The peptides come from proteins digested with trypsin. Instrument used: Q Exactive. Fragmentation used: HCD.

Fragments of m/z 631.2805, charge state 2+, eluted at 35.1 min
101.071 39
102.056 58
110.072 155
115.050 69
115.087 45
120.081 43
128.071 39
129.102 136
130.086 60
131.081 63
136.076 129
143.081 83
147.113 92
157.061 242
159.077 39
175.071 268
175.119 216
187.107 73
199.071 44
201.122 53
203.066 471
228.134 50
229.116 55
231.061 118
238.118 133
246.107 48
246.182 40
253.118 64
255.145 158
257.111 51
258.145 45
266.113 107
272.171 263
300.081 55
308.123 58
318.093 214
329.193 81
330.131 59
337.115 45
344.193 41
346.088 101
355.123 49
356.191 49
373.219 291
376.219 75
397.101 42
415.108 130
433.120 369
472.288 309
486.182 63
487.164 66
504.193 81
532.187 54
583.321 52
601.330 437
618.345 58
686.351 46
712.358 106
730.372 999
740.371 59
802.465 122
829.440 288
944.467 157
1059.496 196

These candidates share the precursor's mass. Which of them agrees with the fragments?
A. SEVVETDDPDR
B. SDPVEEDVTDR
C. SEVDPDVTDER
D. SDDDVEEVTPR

D, namely SDDDVEEVTPR.

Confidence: almost certain
Assigned peaks:
175.119 → y1
272.171 → y2
373.219 → y3
472.288 → y4
601.330 → y5
730.372 → y6
829.440 → y7
944.467 → y8
1059.496 → y9
203.066 → b2
318.093 → b3
433.120 → b4
532.187 → b5
255.145 → y2-NH3
356.191 → y3-NH3
583.321 → y5-H2O
712.358 → y6-H2O
300.081 → b3-H2O
415.108 → b4-H2O
175.071 → a2
504.193 → a5
201.122 → VT internal
229.116 → VE internal
231.061 → DD internal
330.131 → DDV internal
346.088 → DDD internal
102.056 → immonium E